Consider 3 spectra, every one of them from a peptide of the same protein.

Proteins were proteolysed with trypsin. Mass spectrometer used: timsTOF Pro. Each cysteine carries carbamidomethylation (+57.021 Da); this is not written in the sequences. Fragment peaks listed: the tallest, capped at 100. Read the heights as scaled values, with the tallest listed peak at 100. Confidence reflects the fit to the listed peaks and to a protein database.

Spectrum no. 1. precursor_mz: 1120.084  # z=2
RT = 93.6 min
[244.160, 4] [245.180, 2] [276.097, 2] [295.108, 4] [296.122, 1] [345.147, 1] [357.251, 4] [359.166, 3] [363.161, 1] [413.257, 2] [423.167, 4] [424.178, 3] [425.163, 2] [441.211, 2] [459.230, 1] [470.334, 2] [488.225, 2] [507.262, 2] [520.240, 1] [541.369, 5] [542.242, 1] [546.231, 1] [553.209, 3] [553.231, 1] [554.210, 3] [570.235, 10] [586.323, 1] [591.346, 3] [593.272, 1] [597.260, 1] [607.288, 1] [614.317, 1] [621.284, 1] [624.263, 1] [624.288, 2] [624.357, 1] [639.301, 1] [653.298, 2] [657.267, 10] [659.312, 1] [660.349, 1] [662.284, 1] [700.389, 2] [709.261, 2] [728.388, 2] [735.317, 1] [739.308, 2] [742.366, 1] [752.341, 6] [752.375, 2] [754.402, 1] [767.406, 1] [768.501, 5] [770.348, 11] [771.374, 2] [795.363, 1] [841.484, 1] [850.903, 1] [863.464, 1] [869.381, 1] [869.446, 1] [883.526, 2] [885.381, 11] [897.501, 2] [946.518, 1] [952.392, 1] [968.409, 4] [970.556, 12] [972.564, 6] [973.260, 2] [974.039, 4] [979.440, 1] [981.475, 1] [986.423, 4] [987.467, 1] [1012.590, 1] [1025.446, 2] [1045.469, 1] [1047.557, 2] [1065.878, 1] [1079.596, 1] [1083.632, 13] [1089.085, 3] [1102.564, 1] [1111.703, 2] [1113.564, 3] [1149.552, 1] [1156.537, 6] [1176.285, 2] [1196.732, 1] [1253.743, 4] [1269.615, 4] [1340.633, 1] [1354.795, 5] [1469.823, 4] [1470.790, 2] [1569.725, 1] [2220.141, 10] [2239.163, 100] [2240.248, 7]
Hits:
1. FM(+15.99)QFSLDTGIISDNIAILPK (very high, 99%)
Assigned peaks: 357.251 y3+ +LPK, 470.334 y4+ +I, 541.369 y5+ +A, 768.501 y7+ +NI, 883.526 y8+ +D, 970.556 y9+ +S, 1083.632 y10+ +I, 1196.732 y11+ +I, 1253.743 y12+ +G, 1354.795 y13+ +T, 1469.823 y14+ +D, 295.108 b2+ +FM(+15.99), 423.167 b3+ +Q, 570.235 b4+ +F, 657.267 b5+ +S, 770.348 b6+ +L, 885.381 b7+ +D, 986.423 b8+ +T, 1156.537 b10+ +GI, 1269.615 b11+ +I, 553.209 b4-NH3+, 593.272 b5-CH4SO+, 752.341 b6-H2O+, 968.409 b8-H2O+, 1025.446 b9-H2O+, 542.242 a4+, 2239.163 precursor+

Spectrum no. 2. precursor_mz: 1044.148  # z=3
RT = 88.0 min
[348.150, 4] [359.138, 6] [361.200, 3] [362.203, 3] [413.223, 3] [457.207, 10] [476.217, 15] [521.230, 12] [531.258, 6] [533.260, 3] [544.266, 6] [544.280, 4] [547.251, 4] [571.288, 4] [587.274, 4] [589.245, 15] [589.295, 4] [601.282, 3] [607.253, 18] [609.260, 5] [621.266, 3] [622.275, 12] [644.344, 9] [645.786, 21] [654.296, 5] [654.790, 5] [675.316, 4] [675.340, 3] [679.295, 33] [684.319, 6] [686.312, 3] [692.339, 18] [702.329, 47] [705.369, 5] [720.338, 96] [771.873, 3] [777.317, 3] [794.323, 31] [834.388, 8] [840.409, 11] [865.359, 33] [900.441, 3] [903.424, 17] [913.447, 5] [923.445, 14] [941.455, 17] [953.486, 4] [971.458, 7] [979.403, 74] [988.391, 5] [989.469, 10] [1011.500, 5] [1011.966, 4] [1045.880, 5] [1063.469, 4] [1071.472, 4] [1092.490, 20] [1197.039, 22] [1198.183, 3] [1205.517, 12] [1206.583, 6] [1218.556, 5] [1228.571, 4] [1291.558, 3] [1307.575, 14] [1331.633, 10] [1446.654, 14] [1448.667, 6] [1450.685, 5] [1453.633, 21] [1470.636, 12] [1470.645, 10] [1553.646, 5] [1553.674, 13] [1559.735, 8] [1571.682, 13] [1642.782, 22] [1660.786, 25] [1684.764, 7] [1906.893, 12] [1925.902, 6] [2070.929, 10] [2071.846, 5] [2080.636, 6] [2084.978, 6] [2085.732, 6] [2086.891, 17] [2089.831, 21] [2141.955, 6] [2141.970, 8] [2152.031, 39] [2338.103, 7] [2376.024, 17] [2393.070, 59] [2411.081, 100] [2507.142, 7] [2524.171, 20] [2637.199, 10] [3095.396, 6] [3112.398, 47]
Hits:
1. MGTSVMLPTAGGDLDLTYTNLNADGTCWR (very high, 99%)
Assigned peaks: 361.200 y2+ +WR, 521.230 y3+ +C, 622.275 y4+ +T, 679.295 y5+ +G, 794.323 y6+ +D, 865.359 y7+ +A, 979.403 y8+ +N, 1092.490 y9+ +L, 1307.575 y11+ +TN, 654.296 y11++, 1470.645 y12+ +Y, 1571.682 y13+ +T, 1684.764 y14+ +L, 2141.955 y19+, 1071.472 y19++, 2411.081 y22+ +PTA, 2524.171 y23+ +L, 476.217 b5+, 607.253 b6+ +M, 720.338 b7+ +L, 989.469 b10+ +PTA, 1218.556 b13+ +GGD, 1331.633 b14+ +L, 1446.654 b15+ +D, 1559.735 b16+ +L, 1660.786 b17+ +T, 2152.031 b21+, 645.786 y11-NH3++, 1453.633 y12-NH3+, 1553.674 y13-H2O+, 834.388 y14-NH3++, 2393.070 y22-H2O+, 1197.039 y22-H2O++, 2507.142 y23-NH3+, 2637.199 y24-H2O+, 359.138 b4-H2O+, 589.245 b6-H2O+, 702.329 b7-H2O+, 900.441 b9-H2O+, 971.458 b10-H2O+, 1642.782 b17-H2O+, 1906.893 b19-H2O+

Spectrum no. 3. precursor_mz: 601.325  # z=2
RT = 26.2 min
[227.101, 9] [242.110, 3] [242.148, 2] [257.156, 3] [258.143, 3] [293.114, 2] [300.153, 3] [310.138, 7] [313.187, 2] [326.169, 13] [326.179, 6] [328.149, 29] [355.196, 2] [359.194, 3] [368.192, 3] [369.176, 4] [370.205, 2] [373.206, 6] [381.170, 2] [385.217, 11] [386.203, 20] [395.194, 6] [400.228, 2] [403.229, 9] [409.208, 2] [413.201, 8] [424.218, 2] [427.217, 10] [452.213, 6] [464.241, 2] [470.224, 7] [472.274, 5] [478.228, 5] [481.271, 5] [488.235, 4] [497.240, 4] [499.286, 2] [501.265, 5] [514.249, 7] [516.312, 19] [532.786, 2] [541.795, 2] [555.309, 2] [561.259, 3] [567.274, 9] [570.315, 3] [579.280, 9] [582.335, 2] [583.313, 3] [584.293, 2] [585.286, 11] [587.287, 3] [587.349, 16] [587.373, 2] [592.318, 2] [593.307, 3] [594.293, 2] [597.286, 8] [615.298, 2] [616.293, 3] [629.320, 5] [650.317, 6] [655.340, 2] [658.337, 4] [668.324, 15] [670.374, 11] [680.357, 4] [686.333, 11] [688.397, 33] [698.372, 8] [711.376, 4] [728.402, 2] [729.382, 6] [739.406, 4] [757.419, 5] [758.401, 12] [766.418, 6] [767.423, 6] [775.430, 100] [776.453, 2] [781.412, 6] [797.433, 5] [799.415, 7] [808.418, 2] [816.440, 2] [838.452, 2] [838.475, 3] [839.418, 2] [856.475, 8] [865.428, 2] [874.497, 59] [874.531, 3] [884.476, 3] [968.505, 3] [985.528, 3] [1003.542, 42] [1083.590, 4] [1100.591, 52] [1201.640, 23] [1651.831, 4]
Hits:
1. TPEVSTALQQK (very high, 99%)
Assigned peaks: 403.229 y3+ +QQK, 516.312 y4+ +L, 587.349 y5+ +A, 688.397 y6+ +T, 775.430 y7+ +S, 874.497 y8+ +V, 1003.542 y9+ +E, 1100.591 y10+ +P, 328.149 b3+ +TPE, 427.217 b4+ +V, 514.249 b5+ +S, 615.298 b6+ +T, 686.333 b7+ +A, 799.415 b8+ +L, 258.143 y2-NH3+, 385.217 y3-H2O+, 386.203 y3-NH3+, 499.286 y4-NH3+, 757.419 y7-H2O+, 758.401 y7-NH3+, 985.528 y9-H2O+, 541.795 y10-H2O++, 310.138 b3-H2O+, 409.208 b4-H2O+, 597.286 b6-H2O+, 668.324 b7-H2O+, 781.412 b8-H2O+, 300.153 a3+, 658.337 a7+, 592.318 precursor-H2O++, 1201.640 precursor+, 227.101 PE internal, 242.148 LQ internal, 313.187 ALQ internal, 326.169 PEV internal, 359.194 VSTA internal, 370.205 LQQ internal, 373.206 STAL internal, 413.201 PEVS internal, 585.286 PEVSTA internal

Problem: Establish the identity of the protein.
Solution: Lipocalin/cytosolic fatty-acid binding domain-containing protein (LOC110535402, A0A8K9WMV7, Oncorhynchus mykiss).

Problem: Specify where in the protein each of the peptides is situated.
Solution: MGTSVMLPTAGGDLDLTYTNLNADGTCWR (56-84), TPEVSTALQQK (144-154), FMQFSLDTGIISDNIAILPK (155-174).

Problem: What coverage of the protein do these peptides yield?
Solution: 60 of 223 residues (27%).